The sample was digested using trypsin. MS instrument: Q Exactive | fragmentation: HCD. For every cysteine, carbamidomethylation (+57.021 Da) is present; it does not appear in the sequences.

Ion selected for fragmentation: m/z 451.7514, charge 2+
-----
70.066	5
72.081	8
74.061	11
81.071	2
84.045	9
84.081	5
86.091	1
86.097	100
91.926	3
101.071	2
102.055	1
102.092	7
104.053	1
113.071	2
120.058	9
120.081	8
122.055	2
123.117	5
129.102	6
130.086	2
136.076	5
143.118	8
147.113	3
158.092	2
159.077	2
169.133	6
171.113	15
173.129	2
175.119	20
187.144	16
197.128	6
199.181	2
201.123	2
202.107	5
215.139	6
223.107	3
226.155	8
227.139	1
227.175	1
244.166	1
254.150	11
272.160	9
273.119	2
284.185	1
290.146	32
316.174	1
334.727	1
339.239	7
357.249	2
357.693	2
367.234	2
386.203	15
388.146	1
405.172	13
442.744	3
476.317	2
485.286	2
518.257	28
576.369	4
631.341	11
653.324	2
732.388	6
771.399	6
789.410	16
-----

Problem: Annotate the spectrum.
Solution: 175.119: y1 | 290.146: y2 | 405.172: y3 | 518.257: y4 | 631.341: y5 | 316.174: y5 2+ | 732.388: y6 | 789.410: y7 | 171.113: b2 | 272.160: b3 | 158.092: y1-NH3 | 273.119: y2-NH3 | 388.146: y3-NH3 | 357.693: y6-H2O 2+ | 771.399: y7-H2O | 386.203: y7-H2O 2+ | 254.150: b3-H2O | 367.234: b4-H2O | 143.118: a2 | 244.166: a3 | 442.744: parent-H2O 2+ | 159.077: internal-GT | 187.144: internal-TL-CO | 197.128: internal-TL-H2O | 199.181: internal-LL-CO | 215.139: internal-TL | 227.175: internal-LL | 74.061: imm. T | 86.097: imm. L/I

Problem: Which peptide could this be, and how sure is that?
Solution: LGTLLDDR
Confidence: 0.99

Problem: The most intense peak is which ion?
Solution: m/z 86.097 represents imm. L/I, namely the immonium ion of leucine or isoleucine.

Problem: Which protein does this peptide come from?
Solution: DNA-binding protein (DNK57_08815, A0A842YTF0, Methanothermobacter thermautotrophicus), residues 61 to 68; number of other genes with the same peptide: 1.

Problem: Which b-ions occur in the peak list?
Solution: b2 and b3.